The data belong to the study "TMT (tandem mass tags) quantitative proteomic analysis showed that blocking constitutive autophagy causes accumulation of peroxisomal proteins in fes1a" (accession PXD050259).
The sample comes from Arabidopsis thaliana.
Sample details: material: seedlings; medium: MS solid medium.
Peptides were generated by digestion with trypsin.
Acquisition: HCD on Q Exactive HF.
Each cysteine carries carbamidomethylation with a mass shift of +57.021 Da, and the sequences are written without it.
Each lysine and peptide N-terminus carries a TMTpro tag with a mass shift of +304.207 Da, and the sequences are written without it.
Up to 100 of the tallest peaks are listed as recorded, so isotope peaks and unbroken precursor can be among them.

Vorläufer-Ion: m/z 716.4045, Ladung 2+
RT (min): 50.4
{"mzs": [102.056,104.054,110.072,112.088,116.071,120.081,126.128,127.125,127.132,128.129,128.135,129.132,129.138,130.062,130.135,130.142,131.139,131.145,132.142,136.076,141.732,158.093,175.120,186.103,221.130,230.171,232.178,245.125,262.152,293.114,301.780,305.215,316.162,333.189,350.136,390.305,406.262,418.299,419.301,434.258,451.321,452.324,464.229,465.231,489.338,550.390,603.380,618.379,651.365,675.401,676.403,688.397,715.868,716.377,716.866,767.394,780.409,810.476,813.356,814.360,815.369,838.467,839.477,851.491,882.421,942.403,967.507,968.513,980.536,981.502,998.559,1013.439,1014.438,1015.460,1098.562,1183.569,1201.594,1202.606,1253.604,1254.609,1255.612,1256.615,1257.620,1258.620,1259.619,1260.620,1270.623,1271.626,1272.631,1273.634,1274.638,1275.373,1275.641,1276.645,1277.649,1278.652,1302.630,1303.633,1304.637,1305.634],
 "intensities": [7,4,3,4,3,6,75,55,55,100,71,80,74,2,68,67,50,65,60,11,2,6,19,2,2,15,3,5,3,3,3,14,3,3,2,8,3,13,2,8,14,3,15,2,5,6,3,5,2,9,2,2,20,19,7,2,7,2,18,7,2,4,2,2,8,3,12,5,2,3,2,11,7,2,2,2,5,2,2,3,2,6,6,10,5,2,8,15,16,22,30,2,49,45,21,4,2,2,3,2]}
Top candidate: EFGEDVK [0.90]
Elemental formula: C52[13C]14H104N10[15N]4O20
Mass error: +2.9 ppm
Matched intensity: 61%
Cleavages seen: 5 of 6
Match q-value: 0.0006
Order not shown by the fragments: G3-E4
Fragment assignments: y1 = 451.32; y2 = 550.39; y5 = 851.49; y6 = 998.56; b1 = 434.26; b4 = 767.39; b5 = 882.42; b6 = 981.50; y6-H2O = 980.54; a1 = 406.26; imm(E) = 102.06; imm(F) = 120.08; tag ion = 305.22; reporter ion = 126.13; reporter ion = 127.13; reporter ion = 127.13; reporter ion = 128.13; reporter ion = 128.14; reporter ion = 129.13; reporter ion = 129.14; reporter ion = 130.14; reporter ion = 130.14; reporter ion = 131.14; reporter ion = 131.15; reporter ion = 132.14; y1 iso1 = 452.32